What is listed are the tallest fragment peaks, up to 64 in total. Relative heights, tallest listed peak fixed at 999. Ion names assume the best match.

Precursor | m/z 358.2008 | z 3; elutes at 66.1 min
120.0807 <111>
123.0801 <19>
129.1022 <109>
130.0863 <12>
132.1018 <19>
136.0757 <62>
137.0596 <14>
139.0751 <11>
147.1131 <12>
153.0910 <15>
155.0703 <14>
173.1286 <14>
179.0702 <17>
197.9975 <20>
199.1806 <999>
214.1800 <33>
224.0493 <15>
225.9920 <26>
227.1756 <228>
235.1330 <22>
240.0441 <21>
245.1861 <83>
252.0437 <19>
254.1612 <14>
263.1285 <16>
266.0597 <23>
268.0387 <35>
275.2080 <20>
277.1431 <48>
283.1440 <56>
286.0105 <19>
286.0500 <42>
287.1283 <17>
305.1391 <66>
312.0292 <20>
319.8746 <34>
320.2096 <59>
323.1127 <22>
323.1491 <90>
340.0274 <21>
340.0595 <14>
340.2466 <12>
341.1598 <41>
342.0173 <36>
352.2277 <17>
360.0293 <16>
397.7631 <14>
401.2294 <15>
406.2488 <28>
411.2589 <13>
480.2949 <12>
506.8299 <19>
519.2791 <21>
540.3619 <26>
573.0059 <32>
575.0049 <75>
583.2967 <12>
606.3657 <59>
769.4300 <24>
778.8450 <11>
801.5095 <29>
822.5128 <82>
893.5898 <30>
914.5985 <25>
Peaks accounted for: y1 = 147.1131 | y2 = 275.2080 | y3 = 406.2488 | y5 = 606.3657 | y6 = 769.4300 | y1-NH3 = 130.0863 | a2 = 129.1022 | immonium F = 120.0807 | immonium Y = 136.0757
ID: GVFYSIMKK [90%]
Calculated monoisotopic mass: 1071.5787 Da
Precursor mass error: +1.8 ppm
From protein: Deubiquitinating protein VCPIP1 (VCPIP1, Q96JH7)
Position in protein: 922-930
Measured neutral mass: 1071.581 Da

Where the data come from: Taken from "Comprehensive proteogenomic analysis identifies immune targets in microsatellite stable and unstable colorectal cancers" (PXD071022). organism=Homo sapiens. The sample: material: primary tumor tissue (colon); clinical group: gastrointestinal stromal tumor; extract: HLA class I peptides (W6/32 immunoprecipitation). No enzymatic digestion preceded the measurement of these peptides. Recorded on Orbitrap Ascend.